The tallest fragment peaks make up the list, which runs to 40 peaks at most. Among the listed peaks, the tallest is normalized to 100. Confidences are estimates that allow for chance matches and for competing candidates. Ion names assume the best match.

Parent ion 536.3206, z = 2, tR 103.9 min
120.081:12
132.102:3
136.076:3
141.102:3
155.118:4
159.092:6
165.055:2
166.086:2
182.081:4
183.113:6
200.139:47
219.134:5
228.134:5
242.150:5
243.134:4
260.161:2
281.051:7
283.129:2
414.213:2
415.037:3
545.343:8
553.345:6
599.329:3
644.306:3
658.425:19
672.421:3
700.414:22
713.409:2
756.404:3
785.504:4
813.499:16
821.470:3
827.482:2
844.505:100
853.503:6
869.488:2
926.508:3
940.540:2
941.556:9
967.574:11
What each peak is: 132.10 = y1; 159.09 = imm W; 200.14 = a2; 219.13 = y2; 228.13 = b2; 414.21 = b3; 545.34 = y5; 658.43 = y6; 827.48 = y7-NH3; 844.51 = y7; 853.50 = b7; 940.54 = b8
Peptide candidates:
- NIWIRVASL: 0.99
Mods: none | Molecular formula: C50H82N14O12 | Theoretical neutral mass: 1070.6237 Da | Matched intensity: 57% | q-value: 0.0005 | Source protein: Kelch-like protein 24 (KLHL24, Q6TFL4) | Taxon: Homo sapiens | Stretches of unproven order: N1-I2, R5-A7
Another precursor seems to contribute: FGLARIYSF (2+), giving 166.09 = y1; 756.40 = y6; 821.47 = b7; 869.49 = y7; 926.51 = y8

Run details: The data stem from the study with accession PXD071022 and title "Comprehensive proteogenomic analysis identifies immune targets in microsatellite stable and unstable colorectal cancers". The biological material was derived from Homo sapiens. Experimental condition: material: primary tumor tissue (colon); clinical group: colorectal adenocarcinoma; extract: HLA class I peptides (W6/32 immunoprecipitation). Enzyme field: none; sample not digested. Acquired on Orbitrap Ascend.